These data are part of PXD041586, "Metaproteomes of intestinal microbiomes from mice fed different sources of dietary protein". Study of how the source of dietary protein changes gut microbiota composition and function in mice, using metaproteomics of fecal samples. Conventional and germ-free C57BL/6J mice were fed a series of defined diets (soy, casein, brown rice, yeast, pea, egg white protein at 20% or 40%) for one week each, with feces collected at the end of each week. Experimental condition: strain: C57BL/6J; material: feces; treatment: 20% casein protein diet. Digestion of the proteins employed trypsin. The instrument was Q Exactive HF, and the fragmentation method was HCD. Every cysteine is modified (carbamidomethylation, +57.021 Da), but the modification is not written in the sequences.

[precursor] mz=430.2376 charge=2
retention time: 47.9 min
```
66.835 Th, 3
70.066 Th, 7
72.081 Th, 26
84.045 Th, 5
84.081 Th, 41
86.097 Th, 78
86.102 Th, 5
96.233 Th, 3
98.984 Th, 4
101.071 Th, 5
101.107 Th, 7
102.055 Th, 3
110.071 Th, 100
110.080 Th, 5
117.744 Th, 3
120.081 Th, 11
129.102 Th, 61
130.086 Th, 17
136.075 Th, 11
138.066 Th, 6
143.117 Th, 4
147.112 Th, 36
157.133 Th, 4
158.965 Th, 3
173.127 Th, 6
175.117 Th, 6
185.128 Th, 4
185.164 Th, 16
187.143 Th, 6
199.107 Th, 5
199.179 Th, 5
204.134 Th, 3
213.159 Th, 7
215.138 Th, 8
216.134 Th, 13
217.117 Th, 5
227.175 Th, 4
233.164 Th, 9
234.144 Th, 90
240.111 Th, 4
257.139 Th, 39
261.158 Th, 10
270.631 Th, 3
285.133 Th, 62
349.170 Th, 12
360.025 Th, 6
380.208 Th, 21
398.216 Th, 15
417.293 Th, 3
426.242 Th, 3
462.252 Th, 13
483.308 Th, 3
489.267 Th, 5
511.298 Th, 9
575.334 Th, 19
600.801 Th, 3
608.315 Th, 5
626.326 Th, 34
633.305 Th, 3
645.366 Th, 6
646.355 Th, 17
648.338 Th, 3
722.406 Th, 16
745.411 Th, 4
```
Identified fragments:
147.112 → y1
234.144 → y2
349.170 → y3
462.252 → y4
575.334 → y5
722.406 → y6
285.133 → b2
398.216 → b3
511.298 → b4
626.326 → b5
129.102 → y1-H2O
130.086 → y1-NH3
216.134 → y2-H2O
217.117 → y2-NH3
380.208 → b3-H2O
608.315 → b5-H2O
257.139 → a2
483.308 → a4
199.179 → int. LL-CO
227.175 → int. LL
233.164 → int. FL-CO
261.158 → int. FL
489.267 → int. FLLD
84.081 → imm. K-NH3
86.097 → imm. L/I
101.107 → imm. K
110.071 → imm. H
120.081 → imm. F
ID: HFLLDSK (almost certain, 99%)
PTMs: none
Precursor error: +0.8 ppm
Backbone bonds with an ion: 6 of 6
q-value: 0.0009
Protein match: Aminopeptidase N (Anpep, P97449)
Position in protein: 565-571
Measured neutral mass: 858.461 Da